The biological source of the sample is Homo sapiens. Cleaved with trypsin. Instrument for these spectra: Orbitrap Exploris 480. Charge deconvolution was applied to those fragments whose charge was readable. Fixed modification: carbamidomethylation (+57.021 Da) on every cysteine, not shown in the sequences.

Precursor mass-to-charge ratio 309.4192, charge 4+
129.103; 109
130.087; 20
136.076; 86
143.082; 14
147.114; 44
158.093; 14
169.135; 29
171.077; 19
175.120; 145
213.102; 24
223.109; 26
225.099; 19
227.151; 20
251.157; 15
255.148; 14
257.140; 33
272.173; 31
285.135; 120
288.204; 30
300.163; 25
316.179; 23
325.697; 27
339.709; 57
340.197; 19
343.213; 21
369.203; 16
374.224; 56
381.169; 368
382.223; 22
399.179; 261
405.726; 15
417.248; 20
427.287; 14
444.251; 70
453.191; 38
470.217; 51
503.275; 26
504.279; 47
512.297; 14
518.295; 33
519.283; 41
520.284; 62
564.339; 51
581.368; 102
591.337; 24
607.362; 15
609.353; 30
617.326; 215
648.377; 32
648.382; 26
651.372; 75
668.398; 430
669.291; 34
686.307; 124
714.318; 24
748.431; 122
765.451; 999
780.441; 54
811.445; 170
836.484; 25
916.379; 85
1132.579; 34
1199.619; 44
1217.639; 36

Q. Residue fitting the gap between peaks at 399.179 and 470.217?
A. The residue matching the gap of 71.038 is alanine (A), residue mass 71.037.

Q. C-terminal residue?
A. It is arginine (R).

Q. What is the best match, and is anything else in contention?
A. HFNAPSHIRR (0.99)

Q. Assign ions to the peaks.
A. 158.093 (y(1)-NH3), 175.120 (y(1)), 225.099 (internal-SH), 257.140 (a(2)), 285.135 (b(2)), 325.697 (y(5)-H2O++), 374.224 (y(6)-H2O++), 381.169 (b(3)-H2O), 399.179 (b(3)), 453.191 (b(4)-NH3), 470.217 (b(4)), 564.339 (y(4)-NH3), 581.368 (y(4)), 591.337 (internal-PSHIR), 651.372 (y(5)-NH3), 668.398 (y(5)), 748.431 (y(6)-NH3), 765.451 (y(6)), 836.484 (y(7))

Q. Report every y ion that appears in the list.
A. y1, y4, y5, y6 and y7.

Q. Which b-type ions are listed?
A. b2, b3 and b4.

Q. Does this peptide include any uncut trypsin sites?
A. 1, on the C-terminal side of R9.

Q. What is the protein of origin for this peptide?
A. Large ribosomal subunit protein uL24 (RPL26, P61254), residues 18 to 27.